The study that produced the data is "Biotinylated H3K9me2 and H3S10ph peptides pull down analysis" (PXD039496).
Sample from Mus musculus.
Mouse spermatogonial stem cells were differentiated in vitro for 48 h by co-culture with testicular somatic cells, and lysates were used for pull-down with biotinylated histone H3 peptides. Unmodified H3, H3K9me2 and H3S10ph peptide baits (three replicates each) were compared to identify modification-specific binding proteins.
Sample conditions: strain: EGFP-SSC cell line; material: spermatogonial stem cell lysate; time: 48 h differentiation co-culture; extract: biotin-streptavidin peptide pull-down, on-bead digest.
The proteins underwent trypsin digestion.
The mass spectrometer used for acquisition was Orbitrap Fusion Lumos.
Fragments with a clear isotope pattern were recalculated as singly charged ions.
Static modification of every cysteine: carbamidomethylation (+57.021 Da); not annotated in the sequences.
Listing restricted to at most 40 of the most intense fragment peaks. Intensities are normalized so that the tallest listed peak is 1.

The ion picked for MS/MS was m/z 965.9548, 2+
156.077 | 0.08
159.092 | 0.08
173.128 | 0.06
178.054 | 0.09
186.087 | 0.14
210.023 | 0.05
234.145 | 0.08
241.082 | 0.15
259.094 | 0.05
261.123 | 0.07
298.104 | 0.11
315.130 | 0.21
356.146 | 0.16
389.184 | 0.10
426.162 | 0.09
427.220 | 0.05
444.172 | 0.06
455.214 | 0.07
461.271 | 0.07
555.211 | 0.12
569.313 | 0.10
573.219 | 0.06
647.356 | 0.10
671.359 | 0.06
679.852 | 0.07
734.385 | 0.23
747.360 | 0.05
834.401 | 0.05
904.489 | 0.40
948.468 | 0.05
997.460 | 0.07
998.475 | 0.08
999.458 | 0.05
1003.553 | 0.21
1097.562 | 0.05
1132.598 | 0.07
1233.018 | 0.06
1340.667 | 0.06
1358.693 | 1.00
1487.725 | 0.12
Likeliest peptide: EEGQEPEEVGISWGAVSK
Confidence: high, 99%
PTMs: none
Molecular formula: C83H127N21O32
Theoretical neutral mass: 1929.8956 Da
Error: -0.3 ppm
Share of listed intensity explained: 77%
Measured neutral mass: 1929.895 Da
Peak annotations: 234.145 (y2), 461.271 (y5), 647.356 (y6), 734.385 (y7), 904.489 (y9), 1003.553 (y10), 1132.598 (y11), 1358.693 (y13), 679.852 (y13++), 1487.725 (y14), 259.094 (b2), 444.172 (b4), 573.219 (b5), 1340.667 (y13-H2O), 241.082 (b2-H2O), 298.104 (b3-H2O), 426.162 (b4-H2O), 555.211 (b5-H2O), 186.087 (int. GQ), 315.130 (int. EGQ), 356.146 (int. EPE), 455.214 (int. PEEV), 159.092 (immonium W)